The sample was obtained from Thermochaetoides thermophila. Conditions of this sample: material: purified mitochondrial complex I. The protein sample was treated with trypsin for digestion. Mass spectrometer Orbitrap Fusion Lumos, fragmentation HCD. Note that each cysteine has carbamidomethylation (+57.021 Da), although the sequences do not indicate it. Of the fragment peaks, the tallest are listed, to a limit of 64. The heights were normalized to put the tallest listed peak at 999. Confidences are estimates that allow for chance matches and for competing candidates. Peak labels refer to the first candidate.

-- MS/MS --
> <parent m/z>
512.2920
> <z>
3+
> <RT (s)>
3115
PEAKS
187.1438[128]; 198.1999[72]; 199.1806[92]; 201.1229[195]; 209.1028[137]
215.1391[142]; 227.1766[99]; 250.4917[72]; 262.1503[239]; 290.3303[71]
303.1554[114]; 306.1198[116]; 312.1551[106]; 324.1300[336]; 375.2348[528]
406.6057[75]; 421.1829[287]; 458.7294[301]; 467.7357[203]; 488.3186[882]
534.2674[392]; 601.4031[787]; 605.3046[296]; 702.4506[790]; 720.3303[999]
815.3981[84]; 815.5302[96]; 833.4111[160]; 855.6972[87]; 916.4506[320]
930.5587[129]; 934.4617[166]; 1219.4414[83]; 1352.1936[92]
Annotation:
* 720.3303 = b7
* 488.3186 = y4
* 702.4506 = y6
* 601.4031 = y5
* 375.2348 = y3
* 534.2674 = b5
* 324.1300 = b3
* 916.4506 = b9-H2O
* 458.7294 = b9-H2O++
* 605.3046 = b6
* 421.1829 = b4
* 262.1503 = y2
* 467.7357 = b9++
* 201.1229 = int(LS)
* 934.4617 = b9
* 833.4111 = b8
* 215.1391 = int(LT)
* 209.1028 = b2
* 930.5587 = y8
* 187.1438 = int(LT-CO)
* 306.1198 = b3-H2O
* 303.1554 = b6++
* 227.1766 = int(LL)
* 815.5302 = y7
* 199.1806 = int(LL-CO)
* 815.3981 = b8-H2O
Rank 1: HADPLADLTLLLSR [confident]
Modifications: none; Monoisotopic mass: 1533.8515 Da; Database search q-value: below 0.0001; Protein match: Synaptobrevin (CTHT_0070880, G0SFH8); Protein positions: 20-33; Protein's organism: Chaetomium thermophilum; Order not shown by the fragments: H1-A2, S13-R14